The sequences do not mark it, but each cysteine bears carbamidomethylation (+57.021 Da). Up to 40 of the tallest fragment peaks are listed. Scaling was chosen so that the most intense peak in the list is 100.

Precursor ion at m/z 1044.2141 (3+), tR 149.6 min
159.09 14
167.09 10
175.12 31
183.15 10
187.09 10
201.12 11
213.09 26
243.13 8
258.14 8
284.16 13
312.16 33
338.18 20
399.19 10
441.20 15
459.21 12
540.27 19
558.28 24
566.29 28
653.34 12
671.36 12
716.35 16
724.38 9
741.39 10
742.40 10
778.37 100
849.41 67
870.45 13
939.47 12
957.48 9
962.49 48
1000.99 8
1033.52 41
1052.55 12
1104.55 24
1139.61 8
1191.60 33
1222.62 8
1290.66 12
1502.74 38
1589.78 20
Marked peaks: 175.12 y1, 201.12 SI internal, 213.09 PD internal, 243.13 IE internal, 258.14 SIG internal, 312.16 b3-H2O, 338.18 y2, 399.19 SPDV internal, 441.20 b4-H2O, 459.21 b4, 540.27 b5-H2O, 558.28 b5, 566.29 y4, 653.34 b6-H2O, 671.36 b6, 724.38 b7-H2O, 742.40 b7, 778.37 y6, 849.41 y7, 870.45 b8, 939.47 b9-H2O, 957.48 b9, 962.49 y8, 1033.52 y9, 1052.55 b10-H2O, 1104.55 y10, 1191.60 y11, 1290.66 y12, 1502.74 y14, 1589.78 y15
Best candidate: ESIEVIAQSIGLSTLSPDVSAALAPDVEYR
How sure: 99%
PTMs: none
Precursor mass error: +3.9 ppm
Intensity explained: 87%
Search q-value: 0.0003
Precursor neutral mass: 3129.620 Da
Residues whose order the peaks leave open: E1-E4, I10-L15, P17-D18, P25-D26, V27-E28

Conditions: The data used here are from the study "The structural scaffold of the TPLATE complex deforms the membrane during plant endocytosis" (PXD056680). The sample was prepared from Arabidopsis thaliana. For digestion, trypsin was used.